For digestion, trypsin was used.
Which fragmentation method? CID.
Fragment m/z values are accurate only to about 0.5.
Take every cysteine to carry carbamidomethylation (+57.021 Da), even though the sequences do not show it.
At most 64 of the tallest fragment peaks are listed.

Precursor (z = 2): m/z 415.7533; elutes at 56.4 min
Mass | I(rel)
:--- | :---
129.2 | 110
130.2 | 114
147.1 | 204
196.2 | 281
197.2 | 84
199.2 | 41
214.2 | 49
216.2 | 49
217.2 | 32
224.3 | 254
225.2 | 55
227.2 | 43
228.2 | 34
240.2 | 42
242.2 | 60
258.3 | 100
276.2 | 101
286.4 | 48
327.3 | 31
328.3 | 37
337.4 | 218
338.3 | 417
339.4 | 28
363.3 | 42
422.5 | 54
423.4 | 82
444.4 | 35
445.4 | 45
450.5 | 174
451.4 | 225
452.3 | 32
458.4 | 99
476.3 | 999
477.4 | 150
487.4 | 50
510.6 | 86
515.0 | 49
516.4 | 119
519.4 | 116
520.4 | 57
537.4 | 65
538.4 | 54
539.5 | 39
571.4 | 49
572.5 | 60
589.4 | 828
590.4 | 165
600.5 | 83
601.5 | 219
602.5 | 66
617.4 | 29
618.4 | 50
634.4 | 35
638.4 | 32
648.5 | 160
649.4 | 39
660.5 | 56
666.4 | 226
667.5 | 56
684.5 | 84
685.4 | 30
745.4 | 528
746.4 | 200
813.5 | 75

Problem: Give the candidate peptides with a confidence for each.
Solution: QLILSEK [98%]

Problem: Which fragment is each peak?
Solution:
129.2,y1-H2O
130.2,y1-NH3
147.1,y1
214.2,a2
224.3,b2-H2O
242.2,b2
258.3,y2-H2O
276.2,y2
327.3,a3
337.4,b3-H2O
338.3,b3-NH3
363.3,y3
450.5,b4-H2O
451.4,b4-NH3
452.3,b4-NH3 iso1
476.3,y4
477.4,y4 iso1
537.4,b5-H2O
571.4,y5-H2O
589.4,y5
590.4,y5 iso1
666.4,b6-H2O
684.5,b6

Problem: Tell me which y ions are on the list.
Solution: y1, y2, y3, y4 and y5.

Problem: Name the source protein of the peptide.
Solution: Crp/Fnr family transcriptional regulator (Bd1300, Q6MNF7, Bdellovibrio bacteriovorus), residues 122 to 128 (not unique: other genes encoding it, 1).

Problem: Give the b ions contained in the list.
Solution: b2 and b6.

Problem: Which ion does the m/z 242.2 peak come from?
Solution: Peak m/z 242.2 -> b2: the first 2 residues (QL), charge 1+.